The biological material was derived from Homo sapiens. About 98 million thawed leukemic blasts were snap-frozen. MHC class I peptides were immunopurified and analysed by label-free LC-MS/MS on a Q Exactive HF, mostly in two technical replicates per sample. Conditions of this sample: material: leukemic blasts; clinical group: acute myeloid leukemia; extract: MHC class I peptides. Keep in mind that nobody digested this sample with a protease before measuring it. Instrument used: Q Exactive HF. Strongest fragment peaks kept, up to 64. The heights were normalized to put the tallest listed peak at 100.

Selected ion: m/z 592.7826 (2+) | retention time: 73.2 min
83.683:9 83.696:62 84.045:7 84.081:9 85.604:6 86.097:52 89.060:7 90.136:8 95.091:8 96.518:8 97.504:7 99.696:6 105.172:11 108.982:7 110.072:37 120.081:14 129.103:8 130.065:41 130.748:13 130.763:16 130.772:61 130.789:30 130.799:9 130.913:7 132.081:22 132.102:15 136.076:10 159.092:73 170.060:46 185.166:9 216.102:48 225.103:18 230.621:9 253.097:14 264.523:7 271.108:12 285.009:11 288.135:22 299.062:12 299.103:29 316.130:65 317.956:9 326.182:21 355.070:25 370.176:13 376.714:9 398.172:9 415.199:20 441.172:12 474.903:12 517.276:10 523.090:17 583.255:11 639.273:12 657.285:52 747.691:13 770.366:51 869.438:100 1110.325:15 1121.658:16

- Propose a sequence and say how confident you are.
  WEVISDEHGI
Estimated probability: 0.99

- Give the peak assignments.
  y1	132.102
y3	326.182
y6	657.285
y7	770.366
y8	869.438
b2	316.130
b3	415.199
y6-H2O	639.273
a2	288.135
immonium E-H2O	84.045
immonium L/I	86.097
immonium H	110.072
immonium W	159.092

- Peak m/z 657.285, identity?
  You are looking at y6 at m/z 657.285, which corresponds to the last 6 residues (SDEHGI), charge 1+.

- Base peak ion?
  The m/z 869.438 peak is y8, meaning the last 8 residues (VISDEHGI), charge 1+.

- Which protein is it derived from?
  Tubulin beta-3 chain (TUBB3, Q13509), residues 21 to 30; the same sequence is also encoded elsewhere (other genes: 6).

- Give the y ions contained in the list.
  y1, y3, y6, y7 and y8.